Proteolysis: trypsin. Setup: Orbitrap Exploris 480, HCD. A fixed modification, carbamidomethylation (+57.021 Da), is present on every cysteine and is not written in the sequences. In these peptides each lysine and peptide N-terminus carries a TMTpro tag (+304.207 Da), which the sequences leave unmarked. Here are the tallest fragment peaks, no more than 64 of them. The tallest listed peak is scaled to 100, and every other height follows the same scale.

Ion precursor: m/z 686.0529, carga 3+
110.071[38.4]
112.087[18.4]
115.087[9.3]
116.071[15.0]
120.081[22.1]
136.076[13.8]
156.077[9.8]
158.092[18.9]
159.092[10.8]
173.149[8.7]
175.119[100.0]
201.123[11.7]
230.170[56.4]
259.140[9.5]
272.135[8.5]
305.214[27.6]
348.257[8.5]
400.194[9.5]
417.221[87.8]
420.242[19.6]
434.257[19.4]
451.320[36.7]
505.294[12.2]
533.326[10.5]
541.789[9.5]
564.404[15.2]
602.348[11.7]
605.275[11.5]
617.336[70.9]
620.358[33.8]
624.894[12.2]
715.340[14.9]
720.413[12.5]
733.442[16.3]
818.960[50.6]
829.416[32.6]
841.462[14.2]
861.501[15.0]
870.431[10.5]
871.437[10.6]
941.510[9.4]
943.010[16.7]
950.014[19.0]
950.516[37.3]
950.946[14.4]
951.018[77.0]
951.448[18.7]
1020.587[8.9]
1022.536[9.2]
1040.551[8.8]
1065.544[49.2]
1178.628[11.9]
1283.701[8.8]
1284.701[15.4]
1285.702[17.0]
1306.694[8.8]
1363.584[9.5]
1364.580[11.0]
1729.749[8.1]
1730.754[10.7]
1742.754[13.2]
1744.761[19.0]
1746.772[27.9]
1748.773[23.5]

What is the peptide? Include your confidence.
DLSIQLPRPDQNVTR
How sure: 0.99

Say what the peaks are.
112.087 -> immonium R-NH3 | 158.092 -> y1-NH3 | 175.119 -> y1 | 259.140 -> y2-NH3 | 305.214 -> intact tag | 420.242 -> b1 | 533.326 -> b2 | 541.789 -> y9²⁺ | 602.348 -> b3-H2O | 617.336 -> y5 | 620.358 -> b3 | 715.340 -> y6-NH3 | 720.413 -> b10²⁺ | 733.442 -> b4 | 818.960 -> y14²⁺ | 829.416 -> y7 | 841.462 -> b12²⁺ | 861.501 -> b5 | 1065.544 -> y9-NH3 | 1178.628 -> y10-NH3 | 1306.694 -> y11-NH3

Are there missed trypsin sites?
None.

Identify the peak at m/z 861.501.
Ion: b5. m/z: 861.501. Corresponds to the first 5 residues (DLSIQ), charge 1+.